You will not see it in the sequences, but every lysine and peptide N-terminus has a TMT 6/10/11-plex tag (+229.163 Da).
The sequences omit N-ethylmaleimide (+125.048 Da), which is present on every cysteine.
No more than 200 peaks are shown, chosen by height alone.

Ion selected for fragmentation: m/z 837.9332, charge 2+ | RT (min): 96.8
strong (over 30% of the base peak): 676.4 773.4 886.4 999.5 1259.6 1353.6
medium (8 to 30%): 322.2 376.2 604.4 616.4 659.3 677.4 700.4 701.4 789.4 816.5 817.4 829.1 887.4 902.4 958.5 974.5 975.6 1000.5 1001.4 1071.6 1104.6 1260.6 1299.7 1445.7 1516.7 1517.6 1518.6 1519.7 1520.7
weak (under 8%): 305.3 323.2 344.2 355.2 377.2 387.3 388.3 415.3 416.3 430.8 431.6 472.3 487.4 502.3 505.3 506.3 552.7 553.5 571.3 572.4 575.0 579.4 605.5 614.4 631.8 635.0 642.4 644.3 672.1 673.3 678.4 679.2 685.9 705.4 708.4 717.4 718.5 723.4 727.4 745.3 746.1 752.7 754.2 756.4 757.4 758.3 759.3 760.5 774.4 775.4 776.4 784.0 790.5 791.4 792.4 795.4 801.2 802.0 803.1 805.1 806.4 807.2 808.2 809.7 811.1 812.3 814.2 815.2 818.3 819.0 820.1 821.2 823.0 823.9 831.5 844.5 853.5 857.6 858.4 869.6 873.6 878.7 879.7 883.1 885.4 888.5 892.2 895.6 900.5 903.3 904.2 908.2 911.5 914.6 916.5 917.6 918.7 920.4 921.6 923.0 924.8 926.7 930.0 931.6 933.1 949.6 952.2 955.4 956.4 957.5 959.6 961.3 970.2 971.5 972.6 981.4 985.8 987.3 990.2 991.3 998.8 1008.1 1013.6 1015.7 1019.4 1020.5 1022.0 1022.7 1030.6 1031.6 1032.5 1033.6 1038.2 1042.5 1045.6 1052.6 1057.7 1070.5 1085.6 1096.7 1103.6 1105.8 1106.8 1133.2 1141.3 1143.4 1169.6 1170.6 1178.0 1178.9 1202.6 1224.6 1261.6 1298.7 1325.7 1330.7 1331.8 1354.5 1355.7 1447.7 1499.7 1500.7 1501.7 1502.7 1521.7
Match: WCELIPGAEFR
Est. probability: 0.99
Alternatives: nothing close
PTMs: only the fixed ones; Formula: C75[13C]4H116N17[15N]O20S; Error: +4.8 ppm; Matched intensity: 40%; Bonds covered: 8 of 10; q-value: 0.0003; Protein: Translation initiation factor eIF2 assembly protein (Cdc123, Q8CII2); Residues: 169-179; Neutral mass: 1673.852 Da; Order not shown by the fragments: P6-A8
Annotated peaks:
- 322.2: y(2)
- 676.4: y(6)
- 789.4: y(7)
- 902.4: y(8)
- 1031.6: y(9)
- 1259.6: y(10)
- 416.3: b(1)
- 644.3: b(2)
- 773.4: b(3)
- 886.4: b(4)
- 999.5: b(5)
- 1224.6: b(8)
- 1353.6: b(9)
- 1500.7: b(10)
- 659.3: y(6)-NH3
- 616.4: a(2)
- 745.3: a(3)
- 858.4: a(4)
- 829.1: precursor-H2O(2+)
- 677.4: y(6) M+1
- 774.4: b(3) M+1
- 790.5: y(7) M+1
- 887.4: b(4) M+1
- 903.3: y(8) M+1
- 1000.5: b(5) M+1
- 1032.5: y(9) M+1
- 1260.6: y(10) M+1
- 1354.5: b(9) M+1
- 1501.7: b(10) M+1

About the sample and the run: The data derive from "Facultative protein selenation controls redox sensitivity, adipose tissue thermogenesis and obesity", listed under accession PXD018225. The analysed material came from Mus musculus. Tissue homogenized with TCEP and iodoacetamide or NEM alkylation, LysC/trypsin digestion, C18 SPE; nanoLC C18 180 min gradient, data-dependent MS/MS on Orbitrap (Fusion/Velos), some experiments with TMT SPS-MS3 quantitation. The digest was prepared with trypsin. Spectra were acquired by CID fragmentation; the instrument was LTQ Orbitrap Velos. MS2 resolution: low (0.5 m/z tolerance).